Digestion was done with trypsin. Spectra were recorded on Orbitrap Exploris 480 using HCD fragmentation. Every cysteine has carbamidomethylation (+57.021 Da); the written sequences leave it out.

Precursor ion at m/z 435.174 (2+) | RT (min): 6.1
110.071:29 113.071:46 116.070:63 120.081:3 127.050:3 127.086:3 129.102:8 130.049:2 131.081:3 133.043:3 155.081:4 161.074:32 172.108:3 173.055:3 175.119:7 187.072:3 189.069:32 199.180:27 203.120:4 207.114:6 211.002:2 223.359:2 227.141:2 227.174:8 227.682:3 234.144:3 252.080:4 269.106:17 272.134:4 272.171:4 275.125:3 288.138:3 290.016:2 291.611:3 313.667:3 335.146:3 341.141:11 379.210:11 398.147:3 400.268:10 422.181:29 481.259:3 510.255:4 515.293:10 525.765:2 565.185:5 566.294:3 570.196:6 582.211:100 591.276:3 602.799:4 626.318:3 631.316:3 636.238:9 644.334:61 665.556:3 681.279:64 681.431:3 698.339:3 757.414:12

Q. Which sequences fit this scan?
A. GMVCSCR, 99%

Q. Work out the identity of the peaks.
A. 133.043 = immonium C(cam); 161.074 = a2; 175.119 = y1; 189.069 = b2; 288.138 = b3; 291.611 = y4^2; 335.146 = y2; 341.141 = y5^2; 398.147 = y6-NH3^2; 422.181 = y3; 565.185 = y4-NH3; 582.211 = y4; 681.279 = y5

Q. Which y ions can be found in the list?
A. y1, y2, y3, y4 and y5.